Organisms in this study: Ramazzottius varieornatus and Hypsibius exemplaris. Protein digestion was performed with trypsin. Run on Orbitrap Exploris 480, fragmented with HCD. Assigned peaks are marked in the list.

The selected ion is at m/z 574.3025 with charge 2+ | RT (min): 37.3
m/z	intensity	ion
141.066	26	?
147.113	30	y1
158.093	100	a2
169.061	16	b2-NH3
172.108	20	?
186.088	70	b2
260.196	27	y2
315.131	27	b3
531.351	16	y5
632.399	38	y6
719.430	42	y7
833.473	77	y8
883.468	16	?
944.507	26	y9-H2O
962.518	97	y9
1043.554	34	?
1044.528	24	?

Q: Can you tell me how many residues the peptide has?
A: Residue count: 11.

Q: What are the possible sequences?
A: NAENSTTGIIK
Chance of being right: 99%
Close rivals: none close